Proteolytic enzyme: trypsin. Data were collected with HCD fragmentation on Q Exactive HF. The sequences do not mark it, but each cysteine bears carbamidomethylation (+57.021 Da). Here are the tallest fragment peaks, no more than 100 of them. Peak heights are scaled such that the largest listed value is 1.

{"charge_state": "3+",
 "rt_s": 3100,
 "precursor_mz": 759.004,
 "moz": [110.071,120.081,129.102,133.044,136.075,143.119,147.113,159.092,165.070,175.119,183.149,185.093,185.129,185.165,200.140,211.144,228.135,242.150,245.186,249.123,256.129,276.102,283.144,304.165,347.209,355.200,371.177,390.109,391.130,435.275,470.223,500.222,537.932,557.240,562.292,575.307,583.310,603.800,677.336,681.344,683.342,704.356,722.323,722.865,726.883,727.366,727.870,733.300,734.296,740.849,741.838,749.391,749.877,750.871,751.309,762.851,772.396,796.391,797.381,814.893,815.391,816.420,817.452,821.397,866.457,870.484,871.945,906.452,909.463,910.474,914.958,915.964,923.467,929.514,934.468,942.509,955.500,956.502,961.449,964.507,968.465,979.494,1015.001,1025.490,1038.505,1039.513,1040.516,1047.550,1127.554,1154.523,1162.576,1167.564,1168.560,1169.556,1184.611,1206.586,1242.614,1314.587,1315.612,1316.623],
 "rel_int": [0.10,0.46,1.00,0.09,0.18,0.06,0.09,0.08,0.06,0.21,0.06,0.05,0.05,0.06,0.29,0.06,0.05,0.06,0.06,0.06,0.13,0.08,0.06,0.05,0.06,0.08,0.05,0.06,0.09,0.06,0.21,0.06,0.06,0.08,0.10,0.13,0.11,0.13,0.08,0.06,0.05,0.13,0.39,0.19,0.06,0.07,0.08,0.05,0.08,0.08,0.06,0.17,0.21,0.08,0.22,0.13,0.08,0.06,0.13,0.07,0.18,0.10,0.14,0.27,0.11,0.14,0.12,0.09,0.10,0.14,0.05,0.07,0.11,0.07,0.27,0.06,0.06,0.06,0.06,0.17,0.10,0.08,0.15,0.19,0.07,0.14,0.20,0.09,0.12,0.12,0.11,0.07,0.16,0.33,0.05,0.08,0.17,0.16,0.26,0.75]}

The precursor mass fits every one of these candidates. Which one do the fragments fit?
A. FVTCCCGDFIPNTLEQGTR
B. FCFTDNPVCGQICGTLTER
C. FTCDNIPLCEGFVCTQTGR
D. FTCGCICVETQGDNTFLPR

FTCDNIPLCEGFVCTQTGR, option C.

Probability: 0.99
Fragment annotation: {"F immonium": 120.081, "y6": 722.323, "y7": 821.397, "b6": 751.309, "y1": 175.119, "y9": 1025.490, "y13^2+": 762.851, "y10": 1154.523, "y8": 968.465, "y5": 562.292, "C(cam) immonium": 133.044, "b6-NH3": 734.296, "b8": 961.449, "b2": 249.123, "b6-H2O": 733.300}